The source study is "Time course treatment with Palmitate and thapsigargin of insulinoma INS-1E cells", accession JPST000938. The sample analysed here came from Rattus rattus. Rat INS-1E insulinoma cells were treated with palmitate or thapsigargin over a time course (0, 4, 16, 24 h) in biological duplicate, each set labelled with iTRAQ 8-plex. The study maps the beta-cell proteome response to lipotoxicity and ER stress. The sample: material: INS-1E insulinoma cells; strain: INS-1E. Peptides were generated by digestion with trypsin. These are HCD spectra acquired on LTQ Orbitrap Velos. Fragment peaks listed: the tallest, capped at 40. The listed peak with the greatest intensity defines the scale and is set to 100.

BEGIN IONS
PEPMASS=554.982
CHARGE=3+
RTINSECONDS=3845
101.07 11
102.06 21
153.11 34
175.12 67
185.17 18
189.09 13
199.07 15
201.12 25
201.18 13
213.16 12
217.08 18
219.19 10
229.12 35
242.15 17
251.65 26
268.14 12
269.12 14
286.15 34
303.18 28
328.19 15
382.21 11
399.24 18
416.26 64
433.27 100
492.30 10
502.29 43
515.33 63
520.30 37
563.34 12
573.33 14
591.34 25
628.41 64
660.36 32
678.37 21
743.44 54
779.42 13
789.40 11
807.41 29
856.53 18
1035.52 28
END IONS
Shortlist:
1. [iTRAQ8plex]-QSASELDLVLQR	99%
Modified residues: an iTRAQ 8-plex tag on the N-terminus | Molecular formula: C64[13C]7H123N20[15N]O24 | Theoretical neutral mass: 1661.9255 Da
Assignments:
101.07 immonium Q
102.06 immonium E
175.12 y1
185.17 int(LV-CO)
189.09 int(SE-CO)
199.07 int(SE-H2O)
201.12 int(LD-CO)
213.16 int(LV)
217.08 int(SE)
229.12 int(LD)
242.15 int(LQ)
286.15 y2-NH3
303.18 y2
328.19 int(DLV)
399.24 y3-NH3
416.26 y3
433.27 b1
492.30 a2
502.29 b2-H2O
515.33 y4
520.30 b2
563.34 a3
573.33 b3-H2O
591.34 b3
628.41 y5
660.36 b4-H2O
678.37 b4
743.44 y6
779.42 a5
789.40 b5-H2O
807.41 b5
856.53 y7
1035.52 b7